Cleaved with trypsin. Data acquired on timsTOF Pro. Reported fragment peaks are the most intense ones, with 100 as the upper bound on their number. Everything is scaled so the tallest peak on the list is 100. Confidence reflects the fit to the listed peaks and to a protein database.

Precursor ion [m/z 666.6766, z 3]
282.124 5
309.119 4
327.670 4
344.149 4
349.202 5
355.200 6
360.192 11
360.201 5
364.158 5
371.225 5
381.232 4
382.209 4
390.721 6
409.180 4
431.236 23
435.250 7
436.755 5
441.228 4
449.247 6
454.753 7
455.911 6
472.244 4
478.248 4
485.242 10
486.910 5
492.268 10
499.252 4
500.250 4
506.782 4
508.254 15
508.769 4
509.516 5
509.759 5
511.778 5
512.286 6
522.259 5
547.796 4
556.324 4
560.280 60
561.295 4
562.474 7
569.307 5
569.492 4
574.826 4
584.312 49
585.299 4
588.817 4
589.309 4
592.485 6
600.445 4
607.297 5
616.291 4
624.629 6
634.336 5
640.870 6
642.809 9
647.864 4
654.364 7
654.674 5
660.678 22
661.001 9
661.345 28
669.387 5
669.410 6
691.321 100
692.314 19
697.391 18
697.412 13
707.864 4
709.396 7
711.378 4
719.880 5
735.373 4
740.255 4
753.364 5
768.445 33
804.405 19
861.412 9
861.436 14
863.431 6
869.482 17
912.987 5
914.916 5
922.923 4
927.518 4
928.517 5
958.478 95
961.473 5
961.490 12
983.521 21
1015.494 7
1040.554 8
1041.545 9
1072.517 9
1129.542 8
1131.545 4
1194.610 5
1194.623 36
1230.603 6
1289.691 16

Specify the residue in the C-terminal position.
Arginine [R].

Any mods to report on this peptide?
No, none to report.

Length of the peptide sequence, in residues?
Number of residues: 20.

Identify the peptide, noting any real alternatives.
VRDNVIATGGGPGLMEAANR
Assignment confidence: 0.99

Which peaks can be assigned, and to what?
349.202 [b6²⁺], 360.201 [y3], 431.236 [y4], 435.250 [b8²⁺], 454.753 [b9-H2O²⁺], 485.242 [b4], 492.268 [b10²⁺], 499.252 [y10-H2O²⁺], 508.254 [y10²⁺], 511.778 [b11-H2O²⁺], 556.324 [a5], 560.280 [y5], 569.307 [b12²⁺], 584.312 [b5], 588.817 [b13-H2O²⁺], 589.309 [b13-NH3²⁺], 642.809 [y14-NH3²⁺], 654.364 [b14²⁺], 660.678 [precursor-H2O³⁺], 661.001 [precursor-NH3³⁺], 669.410 [a6], 691.321 [y6], 697.391 [b6], 707.864 [y15²⁺], 711.378 [b15-NH3²⁺], 719.880 [b15²⁺], 768.445 [b7], 804.405 [y7], 861.436 [y8], 863.431 [y18-NH3²⁺], 869.482 [b8], 958.478 [y9], 983.521 [b10], 1015.494 [y10], 1040.554 [b11], 1072.517 [y11], 1129.542 [y12], 1194.623 [b13], 1230.603 [y13], 1289.691 [b14-H2O]